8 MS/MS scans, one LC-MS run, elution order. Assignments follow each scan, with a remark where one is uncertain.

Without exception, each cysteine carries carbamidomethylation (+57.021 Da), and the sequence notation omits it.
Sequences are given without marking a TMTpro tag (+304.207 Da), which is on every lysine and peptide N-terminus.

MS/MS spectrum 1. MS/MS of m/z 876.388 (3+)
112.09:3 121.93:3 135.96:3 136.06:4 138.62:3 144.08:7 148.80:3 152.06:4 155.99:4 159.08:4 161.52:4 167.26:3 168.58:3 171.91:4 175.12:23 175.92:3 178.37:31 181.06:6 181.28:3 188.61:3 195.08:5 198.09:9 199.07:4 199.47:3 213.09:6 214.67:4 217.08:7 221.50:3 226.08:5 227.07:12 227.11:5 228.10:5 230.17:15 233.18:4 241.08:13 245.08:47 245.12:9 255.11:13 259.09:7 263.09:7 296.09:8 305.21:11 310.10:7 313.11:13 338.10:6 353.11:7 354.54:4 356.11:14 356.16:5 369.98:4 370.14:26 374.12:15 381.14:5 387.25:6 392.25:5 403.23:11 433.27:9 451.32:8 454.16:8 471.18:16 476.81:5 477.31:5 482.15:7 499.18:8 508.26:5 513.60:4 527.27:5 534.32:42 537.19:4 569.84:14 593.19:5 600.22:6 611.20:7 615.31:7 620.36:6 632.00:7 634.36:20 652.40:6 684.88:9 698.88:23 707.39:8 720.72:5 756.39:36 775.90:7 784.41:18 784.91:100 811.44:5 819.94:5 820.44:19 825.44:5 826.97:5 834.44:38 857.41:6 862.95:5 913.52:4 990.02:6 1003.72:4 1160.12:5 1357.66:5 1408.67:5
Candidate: QKSDAEEDGVTGS[Phospho]QDEED (0.70) / QKSDAEEDGVT[Phospho]GSQDEED (0.30)
Positional isomers that this scan does not fully resolve.
Observed mass: 2626.142 Da
Annotation for the leading candidate:
- 263.09: y2
- 433.27: b1
- 476.81: b3 2+
- 534.32: b4 2+
- 569.84: b5 2+
- 634.36: b6 2+
- 698.88: b7 2+
- 756.39: b8 2+
- 784.91: b9 2+
- 834.44: b10 2+
- 245.08: y2-H2O
- 374.12: y3-H2O
- 775.90: b9-H2O 2+
- 825.44: b10-H2O 2+
- 305.21: whole tag
- 477.31: b3 2+ 13C

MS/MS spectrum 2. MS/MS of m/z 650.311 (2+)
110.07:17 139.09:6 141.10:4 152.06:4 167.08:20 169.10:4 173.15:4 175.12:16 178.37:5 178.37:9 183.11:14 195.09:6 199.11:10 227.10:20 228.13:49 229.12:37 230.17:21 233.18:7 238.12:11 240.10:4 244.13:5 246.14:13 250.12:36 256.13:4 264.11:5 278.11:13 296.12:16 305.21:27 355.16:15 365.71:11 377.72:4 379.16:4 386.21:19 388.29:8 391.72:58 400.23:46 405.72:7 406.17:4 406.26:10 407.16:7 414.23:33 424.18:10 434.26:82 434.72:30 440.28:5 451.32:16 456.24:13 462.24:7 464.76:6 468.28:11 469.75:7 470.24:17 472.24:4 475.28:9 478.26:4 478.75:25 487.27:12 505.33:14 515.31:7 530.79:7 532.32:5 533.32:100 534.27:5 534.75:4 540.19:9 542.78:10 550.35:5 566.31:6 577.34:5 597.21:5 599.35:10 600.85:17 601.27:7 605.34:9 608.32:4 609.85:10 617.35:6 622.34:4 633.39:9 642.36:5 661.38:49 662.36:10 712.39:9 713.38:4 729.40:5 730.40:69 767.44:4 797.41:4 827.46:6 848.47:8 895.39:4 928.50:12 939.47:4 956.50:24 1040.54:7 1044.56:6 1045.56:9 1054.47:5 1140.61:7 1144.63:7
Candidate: EVQS[Phospho]PEQV (0.99)
Matched intensity: 38% | Bonds covered: 5 of 7 | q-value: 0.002 | Observed mass: 1298.607 Da
Annotation:
- 246.14: y2
- 472.24: y4
- 434.26: b1
- 533.32: b2
- 661.38: b3
- 1054.47: b6
- 228.13: y2-H2O
- 229.12: y2-NH3
- 515.31: b2-H2O
- 730.40: b4-H3PO4
- 827.46: b5-H3PO4
- 956.50: b6-H3PO4
- 406.26: a1
- 505.33: a2
- 633.39: a3
- 355.16: int. PEQ
- 305.21: whole tag

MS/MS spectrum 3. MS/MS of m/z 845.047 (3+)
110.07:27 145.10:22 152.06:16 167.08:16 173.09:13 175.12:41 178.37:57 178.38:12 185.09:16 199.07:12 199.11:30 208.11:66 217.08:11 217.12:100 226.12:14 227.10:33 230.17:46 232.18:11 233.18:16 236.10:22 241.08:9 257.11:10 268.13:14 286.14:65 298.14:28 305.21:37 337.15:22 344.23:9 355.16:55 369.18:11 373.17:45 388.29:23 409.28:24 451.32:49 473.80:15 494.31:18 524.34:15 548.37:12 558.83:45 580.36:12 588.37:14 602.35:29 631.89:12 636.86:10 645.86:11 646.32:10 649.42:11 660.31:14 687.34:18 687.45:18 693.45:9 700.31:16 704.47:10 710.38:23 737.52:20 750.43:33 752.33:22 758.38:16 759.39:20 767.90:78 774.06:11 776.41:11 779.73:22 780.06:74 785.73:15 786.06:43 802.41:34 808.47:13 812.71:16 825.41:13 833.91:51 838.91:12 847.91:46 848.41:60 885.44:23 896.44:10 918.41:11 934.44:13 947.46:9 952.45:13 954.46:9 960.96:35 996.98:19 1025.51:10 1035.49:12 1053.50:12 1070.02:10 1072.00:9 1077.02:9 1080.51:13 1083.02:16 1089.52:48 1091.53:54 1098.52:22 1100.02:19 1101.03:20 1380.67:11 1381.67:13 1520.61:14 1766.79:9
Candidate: KSYESSEDCPEAASS[Phospho]PT (0.90) / KSYESSEDCPEAAS[Phospho]SPT (0.05)
Positional isomers that this scan does not fully resolve.
Matched intensity: 32% | Bonds covered: 11 of 16 | Observed mass: 2532.119 Da
Annotation for the leading candidate:
- 217.12: y2
- 737.52: b1
- 494.31: b3 2+
- 558.83: b4 2+
- 602.35: b5 2+
- 645.86: b6 2+
- 710.38: b7 2+
- 767.90: b8 2+
- 847.91: b9 2+
- 896.44: b10 2+
- 960.96: b11 2+
- 199.11: y2-H2O
- 286.14: y3-H3PO4
- 373.17: y4-H3PO4
- 636.86: b6-H2O 2+
- 759.39: b8-NH3 2+
- 838.91: b9-H2O 2+
- 952.45: b11-NH3 2+
- 298.14: int. PEA
- 369.18: int. PEAA
- 305.21: whole tag
- 848.41: b9 2+ 13C

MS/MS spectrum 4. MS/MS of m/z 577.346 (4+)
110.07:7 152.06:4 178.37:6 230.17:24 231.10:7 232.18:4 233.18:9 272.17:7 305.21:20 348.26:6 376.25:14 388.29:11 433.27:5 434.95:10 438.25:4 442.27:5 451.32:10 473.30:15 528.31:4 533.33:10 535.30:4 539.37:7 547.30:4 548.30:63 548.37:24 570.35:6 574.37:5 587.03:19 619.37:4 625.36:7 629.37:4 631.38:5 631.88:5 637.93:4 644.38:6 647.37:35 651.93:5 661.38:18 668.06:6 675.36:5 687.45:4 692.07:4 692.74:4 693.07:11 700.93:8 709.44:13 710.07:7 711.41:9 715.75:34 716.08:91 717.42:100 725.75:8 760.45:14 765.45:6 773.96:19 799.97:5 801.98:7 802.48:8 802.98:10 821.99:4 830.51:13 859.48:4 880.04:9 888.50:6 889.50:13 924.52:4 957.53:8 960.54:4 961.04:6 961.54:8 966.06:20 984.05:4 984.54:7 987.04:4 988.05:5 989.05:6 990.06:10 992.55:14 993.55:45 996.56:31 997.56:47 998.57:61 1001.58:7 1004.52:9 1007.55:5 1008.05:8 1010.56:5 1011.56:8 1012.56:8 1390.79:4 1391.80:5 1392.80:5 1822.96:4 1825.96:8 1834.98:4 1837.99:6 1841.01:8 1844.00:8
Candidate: AGDVLEDS[Dehydrated]PKRPK (0.90)
Matched intensity: 30% | Bonds covered: 9 of 12 | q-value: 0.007 | Observed mass: 2305.355 Da
Annotation:
- 451.32: y1
- 548.37: y2
- 651.93: y6 2+
- 434.95: y6 3+
- 709.44: y7 2+
- 473.30: y7 3+
- 773.96: y8 2+
- 830.51: y9 2+
- 880.04: y10 2+
- 587.03: y10 3+
- 966.06: y12 2+
- 644.38: y12 3+
- 376.25: b1
- 433.27: b2
- 548.30: b3
- 647.37: b4
- 760.45: b5
- 889.50: b6
- 1004.52: b7
- 687.45: y3-NH3
- 700.93: y7-NH3 2+
- 765.45: y8-NH3 2+
- 821.99: y9-NH3 2+
- 348.26: a1
- 619.37: a4
- 305.21: whole tag

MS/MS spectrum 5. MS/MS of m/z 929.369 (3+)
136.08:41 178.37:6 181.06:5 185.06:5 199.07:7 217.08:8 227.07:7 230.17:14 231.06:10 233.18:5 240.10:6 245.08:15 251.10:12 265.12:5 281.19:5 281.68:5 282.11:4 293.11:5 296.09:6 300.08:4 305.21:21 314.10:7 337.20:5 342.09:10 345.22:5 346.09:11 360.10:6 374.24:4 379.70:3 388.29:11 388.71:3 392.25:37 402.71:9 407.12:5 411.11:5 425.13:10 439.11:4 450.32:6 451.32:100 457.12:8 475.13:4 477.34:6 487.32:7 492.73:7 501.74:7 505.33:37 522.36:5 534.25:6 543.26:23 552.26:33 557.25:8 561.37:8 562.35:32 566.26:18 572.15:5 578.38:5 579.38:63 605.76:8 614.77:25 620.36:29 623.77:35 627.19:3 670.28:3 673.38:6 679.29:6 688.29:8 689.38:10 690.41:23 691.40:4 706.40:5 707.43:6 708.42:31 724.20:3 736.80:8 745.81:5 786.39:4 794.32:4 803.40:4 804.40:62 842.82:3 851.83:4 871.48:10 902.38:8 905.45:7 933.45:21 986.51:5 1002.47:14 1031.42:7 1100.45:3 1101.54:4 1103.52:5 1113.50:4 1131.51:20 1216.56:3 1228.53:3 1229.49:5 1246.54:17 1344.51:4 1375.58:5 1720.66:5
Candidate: SLDDS[Phospho]EEEDDEDSGHSS[Phospho]RRR via the M+1 peak (0.25) / SLDDS[Phospho]EEEDDEDSGHS[Phospho]SRRR via the M+1 peak (0.20) / SLDDS[Phospho]EEEDDEDS[Phospho]GHSSRRR via the M+1 peak (0.15) / SLDS[Phospho]DEEEDDEDS[Phospho]GHSSRRR via the M+1 peak (0.05)
Observed mass: 2785.085 Da (M+1 peak)
Annotation for the leading candidate:
- 487.32: y3
- 392.25: b1
- 505.33: b2
- 620.36: b3
- 902.38: b5
- 1031.42: b6
- 804.40: b5-H3PO4
- 933.45: b6-H3PO4
- 477.34: a2
- 305.21: whole tag

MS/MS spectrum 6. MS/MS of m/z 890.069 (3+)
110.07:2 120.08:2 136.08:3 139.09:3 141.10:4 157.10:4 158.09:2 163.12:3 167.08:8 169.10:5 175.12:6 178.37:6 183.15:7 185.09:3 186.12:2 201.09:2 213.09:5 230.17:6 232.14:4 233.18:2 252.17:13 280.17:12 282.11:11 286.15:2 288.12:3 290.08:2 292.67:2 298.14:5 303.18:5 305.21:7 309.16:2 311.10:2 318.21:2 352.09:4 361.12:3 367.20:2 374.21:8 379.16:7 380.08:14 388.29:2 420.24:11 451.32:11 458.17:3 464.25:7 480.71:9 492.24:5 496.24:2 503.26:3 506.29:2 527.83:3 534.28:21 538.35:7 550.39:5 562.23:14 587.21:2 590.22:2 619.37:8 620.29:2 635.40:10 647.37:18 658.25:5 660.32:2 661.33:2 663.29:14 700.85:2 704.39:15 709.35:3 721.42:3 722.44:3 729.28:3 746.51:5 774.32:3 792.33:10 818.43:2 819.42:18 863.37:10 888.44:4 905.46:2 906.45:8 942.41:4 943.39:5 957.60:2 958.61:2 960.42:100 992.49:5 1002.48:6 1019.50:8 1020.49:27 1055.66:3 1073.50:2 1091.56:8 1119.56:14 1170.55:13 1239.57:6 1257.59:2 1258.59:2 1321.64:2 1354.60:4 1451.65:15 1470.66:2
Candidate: DNLGNSNVPDS[Phospho]PIPAECEAAGR via the M+1 peak (0.90)
Matched intensity: 57% | Bonds covered: 18 of 21 | Observed mass: 2667.185 Da (M+1 peak)
Annotation:
- 175.12: y1
- 232.14: y2
- 303.18: y3
- 374.21: y4
- 503.26: y5
- 663.29: y6
- 792.33: y7
- 863.37: y8
- 960.42: y9
- 480.71: y9 2+
- 1073.50: y10
- 1170.55: y11
- 420.24: b1
- 534.28: b2
- 647.37: b3
- 704.39: b4
- 818.43: b5
- 905.46: b6
- 1019.50: b7
- 158.09: y1-NH3
- 286.15: y3-NH3
- 774.32: y7-H2O
- 942.41: y9-H2O
- 943.39: y9-NH3
- 1239.57: y12-H3PO4
- 620.29: y12-H3PO4 2+
- 1354.60: y13-H3PO4
- 1451.65: y14-H3PO4
- 888.44: b6-NH3
- 1002.48: b7-NH3
- 506.29: a2
- 619.37: a3
- 141.10: int. PA-CO
- 169.10: int. PA
- 185.09: int. PD-CO
- 201.09: int. AE
- 213.09: int. PD
- 290.08: int. EC
- 298.14: int. PAE
- 361.12: int. AEC
- 380.08: int. PDS[Phospho]
- 458.17: int. PAEC
- 587.21: int. PAECE
- 590.22: int. PDS[Phospho]PI
- 658.25: int. PAECEA
- 305.21: whole tag

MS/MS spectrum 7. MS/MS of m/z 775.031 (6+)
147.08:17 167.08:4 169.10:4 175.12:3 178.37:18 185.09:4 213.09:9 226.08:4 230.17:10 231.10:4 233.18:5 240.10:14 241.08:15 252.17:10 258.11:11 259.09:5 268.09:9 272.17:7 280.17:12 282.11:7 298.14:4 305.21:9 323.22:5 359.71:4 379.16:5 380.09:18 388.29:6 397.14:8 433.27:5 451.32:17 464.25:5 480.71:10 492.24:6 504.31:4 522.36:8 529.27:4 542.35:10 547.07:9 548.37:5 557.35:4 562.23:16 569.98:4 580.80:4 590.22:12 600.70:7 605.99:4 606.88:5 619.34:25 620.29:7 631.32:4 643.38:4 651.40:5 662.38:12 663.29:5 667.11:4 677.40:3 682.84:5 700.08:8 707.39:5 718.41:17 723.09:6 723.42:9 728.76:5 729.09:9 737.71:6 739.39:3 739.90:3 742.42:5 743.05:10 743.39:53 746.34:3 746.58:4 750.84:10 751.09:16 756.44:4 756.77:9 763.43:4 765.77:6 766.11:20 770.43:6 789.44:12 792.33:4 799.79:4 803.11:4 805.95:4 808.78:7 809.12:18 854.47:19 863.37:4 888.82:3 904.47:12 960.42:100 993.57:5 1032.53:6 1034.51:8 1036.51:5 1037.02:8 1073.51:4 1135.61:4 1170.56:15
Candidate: VDGPVPSEMESSGNGTKDNLGNSNVPDS[Phospho]PIPAECEAAGR via the M+2 peak (0.55)
Observed mass: 4644.142 Da (M+2 peak)
Annotation:
- 175.12: y1
- 663.29: y6
- 792.33: y7
- 863.37: y8
- 960.42: y9
- 480.71: y9 2+
- 1073.51: y10
- 1170.56: y11
- 620.29: y12-H3PO4 2+
- 305.21: whole tag

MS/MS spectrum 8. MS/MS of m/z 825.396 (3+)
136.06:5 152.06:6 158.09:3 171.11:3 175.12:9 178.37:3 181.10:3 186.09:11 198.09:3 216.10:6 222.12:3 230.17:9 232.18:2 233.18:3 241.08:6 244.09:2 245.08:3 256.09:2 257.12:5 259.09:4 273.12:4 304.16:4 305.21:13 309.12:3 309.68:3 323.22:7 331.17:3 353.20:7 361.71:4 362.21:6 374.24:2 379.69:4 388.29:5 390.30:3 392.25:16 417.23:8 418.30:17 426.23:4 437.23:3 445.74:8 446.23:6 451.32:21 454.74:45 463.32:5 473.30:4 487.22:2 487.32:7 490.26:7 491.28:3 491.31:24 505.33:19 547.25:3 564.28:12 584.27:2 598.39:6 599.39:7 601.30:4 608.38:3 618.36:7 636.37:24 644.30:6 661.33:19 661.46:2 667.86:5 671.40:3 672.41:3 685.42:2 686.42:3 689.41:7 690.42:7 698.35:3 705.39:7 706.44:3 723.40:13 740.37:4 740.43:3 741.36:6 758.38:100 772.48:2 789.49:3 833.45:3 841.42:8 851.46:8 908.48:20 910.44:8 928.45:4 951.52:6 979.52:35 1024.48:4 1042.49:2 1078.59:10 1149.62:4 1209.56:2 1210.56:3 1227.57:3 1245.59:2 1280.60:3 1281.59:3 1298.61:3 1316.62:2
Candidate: LSMSQGAVANANST[Phospho]PPPYER (0.90) / LSMSQGAVANANS[Phospho]TPPPYER (0.10)
Positional isomers that this scan does not fully resolve.
Matched intensity: 56% | Bonds covered: 14 of 19 | Observed mass: 2473.166 Da
Annotation for the leading candidate:
- 175.12: y1
- 304.16: y2
- 564.28: y4
- 661.33: y5
- 331.17: y5 2+
- 758.38: y6
- 379.69: y6 2+
- 418.30: b1
- 505.33: b2
- 636.37: b3
- 723.40: b4
- 851.46: b5
- 908.48: b6
- 979.52: b7
- 1078.59: b8
- 1149.62: b9
- 158.09: y1-NH3
- 547.25: y4-NH3
- 644.30: y5-NH3
- 740.37: y6-H2O
- 741.36: y6-NH3
- 841.42: y7-H3PO4
- 928.45: y8-H3PO4
- 1042.49: y9-H3PO4
- 1227.57: y11-H3PO4
- 1298.61: y12-H3PO4
- 487.32: b2-H2O
- 618.36: b3-H2O
- 705.39: b4-H2O
- 833.45: b5-H2O
- 390.30: a1
- 608.38: a3
- 951.52: a7
- 171.11: int. AV
- 186.09: int. QG
- 198.09: int. SQ-H2O
- 216.10: int. SQ
- 257.12: int. QGA
- 273.12: int. SQG
- 487.22: int. PPYE
- 584.27: int. PPPYE
- 305.21: whole tag

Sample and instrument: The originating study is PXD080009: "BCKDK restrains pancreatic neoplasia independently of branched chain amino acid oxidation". Organism: Mus musculus. Mouse pancreas tissue from a KRAS G12D PanIN model was analysed to study the role of BCKDK and BCKDH complex loss in pancreatic neoplasia. Phosphopeptides were enriched and quantified with TMT 16-plex labelling. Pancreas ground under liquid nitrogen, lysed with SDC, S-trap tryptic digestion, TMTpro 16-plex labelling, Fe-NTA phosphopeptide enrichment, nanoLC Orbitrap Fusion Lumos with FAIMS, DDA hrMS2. Recorded for this sample: material: pancreas tissue; extract: phosphopeptide enrichment (Fe-NTA). Protease: trypsin. The instrument was Orbitrap Fusion Lumos, and the fragmentation method was HCD.